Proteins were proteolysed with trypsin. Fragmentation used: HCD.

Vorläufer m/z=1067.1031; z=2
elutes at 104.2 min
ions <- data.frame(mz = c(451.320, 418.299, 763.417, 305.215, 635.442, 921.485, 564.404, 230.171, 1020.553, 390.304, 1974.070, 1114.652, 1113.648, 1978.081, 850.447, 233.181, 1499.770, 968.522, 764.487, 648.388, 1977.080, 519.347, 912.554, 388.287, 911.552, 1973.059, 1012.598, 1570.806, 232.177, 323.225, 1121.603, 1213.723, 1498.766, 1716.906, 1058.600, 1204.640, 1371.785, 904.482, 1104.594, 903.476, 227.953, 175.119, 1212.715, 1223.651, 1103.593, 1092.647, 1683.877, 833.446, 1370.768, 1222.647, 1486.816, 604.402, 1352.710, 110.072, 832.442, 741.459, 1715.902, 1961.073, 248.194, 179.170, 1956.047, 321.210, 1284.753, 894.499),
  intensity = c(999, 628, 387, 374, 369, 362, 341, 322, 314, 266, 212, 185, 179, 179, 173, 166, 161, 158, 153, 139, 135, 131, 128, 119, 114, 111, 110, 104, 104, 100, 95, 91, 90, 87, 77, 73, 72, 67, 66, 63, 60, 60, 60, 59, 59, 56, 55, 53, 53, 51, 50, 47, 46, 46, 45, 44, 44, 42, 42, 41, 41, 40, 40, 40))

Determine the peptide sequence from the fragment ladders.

Precursor (2+) at m/z 1067.1031: neutral mass 2132.192 Da.

Start at 19.018 (water plus a proton) and follow the y series from the C-terminus:
y1 451.320: +432.302 = K(+304.21)
y2 564.404: +113.084 = L/I
y3 635.442: +71.038 = A
y4 764.487: +129.045 = E
y5 911.552: +147.065 = F
y6 1012.598: +101.046 = T
y7 1113.648: +101.050 = T
y8 1212.715: +99.067 = V
y? 1715.902: +503.187 = a gap, not read here
Gap from the last y ion to MH+: 417.30 = L/I with the terminal +304.21

b series (read from the N-terminus; start 1.007, a proton):
b1 418.299: +417.292 = L/I with the terminal +304.21
b2 519.347: +101.048 = T
b3 648.388: +129.041 = E
b4 763.417: +115.029 = D
b5 850.447: +87.030 = S
b6 921.485: +71.038 = A
b7 1020.553: +99.068 = V
b8 1121.603: +101.050 = T
b9 1222.647: +101.044 = T
b11 1498.766: +276.119 = a gap that fits E + F (order open)
Final b -> MH+ less water: 616.42 = a gap, not read here

Peptide matched to the spectrum: [+304.2071]-ITEDSAVTTFEALK[+304.2071], computed mass 2132.186 Da. The ladders do not distinguish L from I.

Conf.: almost certain
Matched peaks: {"305.215": "whole tag", "390.304": "a1+", "418.299": "b1+", "451.320": "y1+", "519.347": "b2+", "564.404": "y2+", "635.442": "y3+", "648.388": "b3+", "763.417": "b4+", "764.487": "y4+", "832.442": "b5-H2O+", "850.447": "b5+", "903.476": "b6-H2O+", "904.482": "b6-H2O+ M+1", "911.552": "y5+", "912.554": "y5+ M+1", "921.485": "b6+", "1012.598": "y6+", "1020.553": "b7+", "1103.593": "b8-H2O+", "1104.594": "b8-H2O+ M+1", "1113.648": "y7+", "1114.652": "y7+ M+1", "1121.603": "b8+", "1204.640": "b9-H2O+", "1212.715": "y8+", "1222.647": "b9+", "1223.651": "b9+ M+1", "1498.766": "b11+", "1499.770": "b11+ M+1", "1715.902": "y13+", "1716.906": "y13+ M+1"}